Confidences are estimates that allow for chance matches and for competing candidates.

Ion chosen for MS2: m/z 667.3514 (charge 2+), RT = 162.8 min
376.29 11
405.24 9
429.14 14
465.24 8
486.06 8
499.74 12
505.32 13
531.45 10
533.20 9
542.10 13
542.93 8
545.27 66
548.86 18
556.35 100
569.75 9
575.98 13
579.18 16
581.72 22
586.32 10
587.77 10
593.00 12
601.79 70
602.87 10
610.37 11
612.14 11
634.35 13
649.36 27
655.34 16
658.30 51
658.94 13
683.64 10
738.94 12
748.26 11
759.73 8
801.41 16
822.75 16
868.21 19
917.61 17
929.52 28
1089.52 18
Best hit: [TMT6plex]-DIQNTQC[Carbamidomethyl]LL, probability 0.99
Mods: a TMT 6/10/11-plex tag on the N-terminus and carbamidomethylation on C7; Theoretical neutral mass: 1332.6910 Da; Precursor mass error: -2.1 ppm; Share of listed intensity explained: 21%; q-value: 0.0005; Source protein: Staphylococcal nuclease domain-containing protein 1 (Snd1, Q66X93); Organism: Rattus norvegicus; Observed mass: 1332.688 Da; Peptide ends: one end was not made by the enzyme; Residues the ladder does not order: D1-Q3
Labelled peaks:
376.29 11 ?
405.24 9 y3
429.14 14 ?
465.24 8 ?
486.06 8 ?
499.74 12 ?
505.32 13 ?
531.45 10 ?
533.20 9 y4
542.10 13 ?
542.93 8 ?
545.27 66 ?
548.86 18 ?
556.35 100 ?
569.75 9 ?
575.98 13 ?
579.18 16 ?
581.72 22 ?
586.32 10 b3
587.77 10 ?
593.00 12 ?
601.79 70 ?
602.87 10 ?
610.37 11 ?
612.14 11 ?
634.35 13 y5
649.36 27 ?
655.34 16 ?
658.30 51 precursor-H2O(2+)
658.94 13 ?
683.64 10 ?
738.94 12 ?
748.26 11 y6
759.73 8 ?
801.41 16 b5
822.75 16 ?
868.21 19 ?
917.61 17 ?
929.52 28 b6
1089.52 18 b7

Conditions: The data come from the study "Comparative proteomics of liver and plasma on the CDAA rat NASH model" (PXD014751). Sample: Rattus norvegicus. Sample conditions: strain: Han Wistar (RjHan:WI); time: 12 weeks on diet; diet: CDAA and CSAA animals mixed in one TMT plex. enzyme=trypsin. Note that the data were acquired on Orbitrap Fusion Lumos with CID fragmentation. Fragment m/z values are accurate only to about 0.5.